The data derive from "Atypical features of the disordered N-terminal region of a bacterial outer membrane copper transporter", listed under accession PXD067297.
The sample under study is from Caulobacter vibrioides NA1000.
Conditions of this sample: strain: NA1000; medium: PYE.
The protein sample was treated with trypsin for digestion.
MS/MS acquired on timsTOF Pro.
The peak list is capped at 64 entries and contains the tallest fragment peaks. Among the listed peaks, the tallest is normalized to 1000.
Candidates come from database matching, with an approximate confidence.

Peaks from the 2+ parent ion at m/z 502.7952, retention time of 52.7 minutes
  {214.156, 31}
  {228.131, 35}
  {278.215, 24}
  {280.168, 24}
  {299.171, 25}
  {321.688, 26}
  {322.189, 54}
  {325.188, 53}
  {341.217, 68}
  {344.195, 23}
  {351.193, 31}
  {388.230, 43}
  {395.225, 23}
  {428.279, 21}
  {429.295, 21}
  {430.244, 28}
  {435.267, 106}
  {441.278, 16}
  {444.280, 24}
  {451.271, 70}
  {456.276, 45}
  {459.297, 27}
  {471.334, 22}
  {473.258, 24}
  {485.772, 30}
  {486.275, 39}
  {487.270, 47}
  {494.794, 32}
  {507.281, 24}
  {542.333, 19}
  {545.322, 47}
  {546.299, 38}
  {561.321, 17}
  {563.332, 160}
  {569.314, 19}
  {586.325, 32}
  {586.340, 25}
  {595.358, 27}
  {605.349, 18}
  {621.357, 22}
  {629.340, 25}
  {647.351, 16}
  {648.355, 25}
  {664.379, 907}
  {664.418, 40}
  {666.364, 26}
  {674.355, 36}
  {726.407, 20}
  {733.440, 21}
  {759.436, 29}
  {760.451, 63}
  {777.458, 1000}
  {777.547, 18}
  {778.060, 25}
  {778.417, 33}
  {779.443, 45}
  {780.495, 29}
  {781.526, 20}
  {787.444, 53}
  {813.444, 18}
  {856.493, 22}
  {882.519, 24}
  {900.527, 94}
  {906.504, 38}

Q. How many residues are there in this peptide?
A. Length: 8 residues.

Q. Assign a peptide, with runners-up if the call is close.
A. NLLTQIFR (prob. 99%)

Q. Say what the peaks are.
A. 228.13 b2; 322.19 y2; 341.22 b3; 435.27 y3; 545.32 y4-H2O; 546.30 y4-NH3; 563.33 y4; 647.35 y5-NH3; 664.38 y5; 777.46 y6; 813.44 b7-NH3